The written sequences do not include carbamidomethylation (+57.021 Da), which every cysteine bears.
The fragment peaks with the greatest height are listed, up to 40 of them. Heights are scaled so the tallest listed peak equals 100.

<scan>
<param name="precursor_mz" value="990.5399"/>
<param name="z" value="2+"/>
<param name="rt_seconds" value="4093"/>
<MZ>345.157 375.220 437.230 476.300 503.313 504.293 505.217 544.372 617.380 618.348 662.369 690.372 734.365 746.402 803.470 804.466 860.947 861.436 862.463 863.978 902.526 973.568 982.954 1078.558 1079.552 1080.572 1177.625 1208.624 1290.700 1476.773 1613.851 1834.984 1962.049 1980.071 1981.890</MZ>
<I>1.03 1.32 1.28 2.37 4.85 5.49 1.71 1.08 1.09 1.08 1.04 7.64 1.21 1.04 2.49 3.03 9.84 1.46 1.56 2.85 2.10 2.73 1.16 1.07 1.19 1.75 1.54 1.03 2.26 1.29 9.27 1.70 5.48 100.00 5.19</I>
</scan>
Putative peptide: GPVLHWLVANFQDKDLK
ID confidence: very strong
Elemental formula: C93H142N24O24; Theoretical neutral mass: 1979.0629 Da; Precursor error: +1.2 ppm; Measured neutral mass: 1979.065 Da
Peak labels: 375.220 (y3) | 437.230 (internal-LHW) | 476.300 (a5) | 503.313 (y4) | 504.293 (b5) | 618.348 (y5) | 690.372 (b6) | 746.402 (y6) | 803.470 (b7) | 860.947 (b15^2) | 863.978 (y14^2) | 902.526 (b8) | 973.568 (b9) | 1078.558 (y9) | 1079.552 (y9+i) | 1177.625 (y10) | 1290.700 (y11) | 1476.773 (y12) | 1613.851 (y13) | 1980.071 (parent)

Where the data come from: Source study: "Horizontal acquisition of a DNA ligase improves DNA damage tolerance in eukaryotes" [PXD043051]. organism=Adineta vaga. Soluble protein extraction by Dounce lysis, dialysis, FASP tryptic digestion, nanoUHPLC (C18 25 cm) on timsTOF Pro (Bruker) nanoLC-MS/MS. Sample conditions: material: whole animal soluble protein extract. The protease used was trypsin. The instrument used was timsTOF Pro.